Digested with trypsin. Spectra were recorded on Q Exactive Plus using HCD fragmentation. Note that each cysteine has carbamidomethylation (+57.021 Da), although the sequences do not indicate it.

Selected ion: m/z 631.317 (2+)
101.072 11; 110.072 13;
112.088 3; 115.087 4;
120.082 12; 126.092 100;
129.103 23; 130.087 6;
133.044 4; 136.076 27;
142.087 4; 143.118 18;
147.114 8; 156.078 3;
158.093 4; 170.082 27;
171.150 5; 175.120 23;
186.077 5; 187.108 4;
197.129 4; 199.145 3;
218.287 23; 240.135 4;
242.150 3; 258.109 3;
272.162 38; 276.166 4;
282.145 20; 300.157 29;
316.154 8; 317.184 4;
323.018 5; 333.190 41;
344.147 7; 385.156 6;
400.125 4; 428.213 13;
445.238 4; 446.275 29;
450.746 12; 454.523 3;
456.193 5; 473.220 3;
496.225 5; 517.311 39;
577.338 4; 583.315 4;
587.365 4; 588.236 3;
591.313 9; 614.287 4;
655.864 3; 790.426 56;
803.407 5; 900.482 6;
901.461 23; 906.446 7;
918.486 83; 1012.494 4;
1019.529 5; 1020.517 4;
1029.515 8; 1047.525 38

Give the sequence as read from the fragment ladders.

For precursor m/z 631.317 and charge 2+: neutral mass 1260.619 Da.

y series from the C-terminal end, starting value H2O + H+ (19.018):
y1 175.120: +156.102 = R
y2 276.166: +101.046 = T
y3 333.190: +57.024 = G
y4 446.275: +113.085 = L/I
y5 517.311: +71.036 = A
y7 790.426: +273.115 = tentatively C(+57.02) + L/I, or S + W, order unknown
y8 918.486: +128.060 = Q
y9 1047.525: +129.039 = E
Final y -> MH+: 214.10 = tentatively D + V, order unknown

Putting the steps together: <214.10>EQ<273.115>ALGTR. This is not a full sequence. Any L could be I.

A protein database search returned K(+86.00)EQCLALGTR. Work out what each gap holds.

Gap 214.10 -> K(+86.00) (214.095)
Gap 273.115 -> C(+57.02)L (273.115)
Whole peptide: calculated 1260.613 Da, measured 1260.619.

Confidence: 99%
Assigned peaks: y8 at 918.486; y7 at 790.426; y3 at 333.190; y5 at 517.311; y9 at 1047.525; LGT internal at 272.162; y4 at 446.275; y8-NH3 at 901.461; y1 at 175.120; y8-H2O 2+ at 450.746; Q immonium at 101.072; a2 at 316.154; y9-H2O at 1029.515; b2 at 344.147; y8-H2O at 900.482; y1-NH3 at 158.093; y2 at 276.166; a1 at 187.108; C(cam) immonium at 133.044; QCLA internal at 473.220; R-NH3 immonium at 112.088; EQ internal at 258.109; ALG internal at 242.150